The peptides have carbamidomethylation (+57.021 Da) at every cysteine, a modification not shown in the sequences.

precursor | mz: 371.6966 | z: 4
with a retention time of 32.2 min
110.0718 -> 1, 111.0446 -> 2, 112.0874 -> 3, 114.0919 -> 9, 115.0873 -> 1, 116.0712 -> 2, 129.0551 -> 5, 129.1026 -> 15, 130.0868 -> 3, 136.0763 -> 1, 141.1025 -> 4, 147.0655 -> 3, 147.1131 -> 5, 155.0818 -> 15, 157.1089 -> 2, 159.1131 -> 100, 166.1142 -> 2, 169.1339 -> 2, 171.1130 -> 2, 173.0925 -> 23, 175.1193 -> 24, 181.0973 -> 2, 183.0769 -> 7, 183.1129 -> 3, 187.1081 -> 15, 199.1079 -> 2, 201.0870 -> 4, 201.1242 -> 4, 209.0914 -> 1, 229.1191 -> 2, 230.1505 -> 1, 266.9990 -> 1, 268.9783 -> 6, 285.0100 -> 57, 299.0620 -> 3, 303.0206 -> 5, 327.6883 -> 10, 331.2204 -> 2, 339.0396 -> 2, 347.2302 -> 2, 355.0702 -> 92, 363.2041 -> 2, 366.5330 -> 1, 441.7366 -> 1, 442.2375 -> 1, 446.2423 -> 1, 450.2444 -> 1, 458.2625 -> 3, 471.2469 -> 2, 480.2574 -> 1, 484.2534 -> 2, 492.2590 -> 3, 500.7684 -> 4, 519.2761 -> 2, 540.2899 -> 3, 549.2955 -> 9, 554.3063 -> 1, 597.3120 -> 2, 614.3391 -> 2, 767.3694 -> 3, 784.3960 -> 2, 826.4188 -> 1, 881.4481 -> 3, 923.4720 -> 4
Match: SVEAPTERPGERR
Posterior probability: 0.99
Elemental formula: C60H102N22O22 | Intensity explained: 35% | Measured neutral mass: 1482.757 Da | Order taken from the database: S1-V2, E3-A4, E7-R8, P9-E11
Marked peaks: 175.1193 -> y1 | 331.2204 -> y2 | 166.1142 -> y2^2 | 614.3391 -> y5 | 450.2444 -> y7^2 | 500.7684 -> y8^2 | 549.2955 -> y9^2 | 366.5330 -> y9^3 | 187.1081 -> b2 | 157.1089 -> y1-H2O | 597.3120 -> y5-NH3 | 441.7366 -> y7-NH3^2 | 492.2590 -> y8-NH3^2 | 540.2899 -> y9-H2O^2 | 159.1131 -> a2 | 484.2534 -> internal-PTER | 112.0874 -> immonium R-NH3 | 442.2375 -> y7-NH3^2 13C

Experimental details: Sample origin: Homo sapiens. Proteins were subjected to digestion with trypsin. Precursors were fragmented using HCD.